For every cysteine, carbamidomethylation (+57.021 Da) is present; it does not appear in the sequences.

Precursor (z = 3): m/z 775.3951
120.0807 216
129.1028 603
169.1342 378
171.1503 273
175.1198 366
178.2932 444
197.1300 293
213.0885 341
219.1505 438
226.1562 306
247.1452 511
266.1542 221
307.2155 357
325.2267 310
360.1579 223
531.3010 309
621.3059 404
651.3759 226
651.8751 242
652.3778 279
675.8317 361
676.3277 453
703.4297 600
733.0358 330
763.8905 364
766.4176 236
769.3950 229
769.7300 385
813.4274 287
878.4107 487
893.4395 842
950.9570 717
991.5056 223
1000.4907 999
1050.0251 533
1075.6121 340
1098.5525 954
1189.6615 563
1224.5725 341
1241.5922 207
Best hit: KPVVDCVVSVPSFYTDAERR (0.99)
Mods: only the fixed ones | Formula: C102H162N28O32S | Monoisotopic mass: 2323.1631 Da | Error: +0.2 ppm | Bond coverage: 10 of 19 | Protein: Heat shock 70 kDa protein 4 (Hspa4, Q61316) | Precursor neutral mass: 2323.163 Da
Assigned peaks: 120.0807: imm F | 169.1342: internal-PV-28 | 175.1198: y1 | 197.1300: internal-PV | 226.1562: b2 | 266.1542: y4^2 | 307.2155: b3-18 | 325.2267: b3 | 531.3010: y4 | 621.3059: y10^2 | 763.8905: y13^2 | 769.3950: precursor-18^3 | 769.7300: precursor-17^3 | 813.4274: y14^2 | 893.4395: y15^2 | 950.9570: y16^2 | 1000.4907: y17^2 | 1050.0251: y18^2 | 1098.5525: y19^2 | 1224.5725: y10-17 | 1241.5922: y10

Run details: The sample under study is from Mus musculus. Recorded for this sample: material: chromatoid body from testis; genotype: Smg6 germ-cell conditional knockout (Ngn3-Cre); extract: DDX4 immunoprecipitation (chromatoid body isolation). Cleavage enzyme: trypsin. Acquisition details: instrument LTQ Orbitrap Elite, fragmentation HCD.